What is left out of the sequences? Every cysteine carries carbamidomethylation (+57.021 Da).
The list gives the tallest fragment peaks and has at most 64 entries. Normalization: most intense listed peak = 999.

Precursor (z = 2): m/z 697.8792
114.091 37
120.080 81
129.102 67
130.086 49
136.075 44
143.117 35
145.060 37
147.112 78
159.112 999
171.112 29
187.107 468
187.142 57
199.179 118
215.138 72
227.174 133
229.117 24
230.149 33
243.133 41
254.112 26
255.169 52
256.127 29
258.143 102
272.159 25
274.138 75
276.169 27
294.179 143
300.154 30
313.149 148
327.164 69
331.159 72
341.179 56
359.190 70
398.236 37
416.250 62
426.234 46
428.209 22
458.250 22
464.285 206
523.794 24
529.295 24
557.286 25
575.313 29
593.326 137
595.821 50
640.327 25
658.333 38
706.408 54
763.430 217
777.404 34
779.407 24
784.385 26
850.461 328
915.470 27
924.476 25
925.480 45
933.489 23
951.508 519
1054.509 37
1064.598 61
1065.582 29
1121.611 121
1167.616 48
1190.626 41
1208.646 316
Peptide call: SVSGLTSGIEGLFK
Match confidence: confident
Elemental formula: C62H103N15O21
Monoisotopic mass: 1393.7453 Da
Mass error: -1.0 ppm
Share of listed intensity explained: 81%
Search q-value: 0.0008
Peak identities: {"120.080": "immonium F", "129.102": "y1-H2O", "130.086": "y1-NH3", "143.117": "int(GL-CO)", "145.060": "int(SG)", "147.112": "y1", "159.112": "a2", "171.112": "int(GL)", "187.107": "b2", "187.142": "int(LT-CO)", "215.138": "int(LT)", "243.133": "int(IE)", "256.127": "b3-H2O", "258.143": "int(SGL)", "272.159": "int(GLT)", "274.138": "b3", "276.169": "y2-H2O", "294.179": "y2", "300.154": "int(GIE)", "313.149": "b4-H2O", "331.159": "b4", "359.190": "int(SGLT)", "426.234": "b5-H2O", "464.285": "y4", "523.794": "y10-H2O++", "575.313": "y5-H2O", "593.326": "y5", "595.821": "y12-H2O++", "706.408": "y6", "763.430": "y7", "850.461": "y8", "951.508": "y9", "1064.598": "y10", "1121.611": "y11", "1190.626": "y12-H2O", "1208.646": "y12"}

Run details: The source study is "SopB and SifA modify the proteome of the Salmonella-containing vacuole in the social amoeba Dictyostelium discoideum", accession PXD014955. Organisms in this study: Dictyostelium discoideum and Salmonella enterica subsp. enterica serovar Typhimurium str. 14028S. The sample: fraction: gel slice 5. Protease: trypsin. For these measurements the instrument was Q Exactive and fragmentation was done by HCD.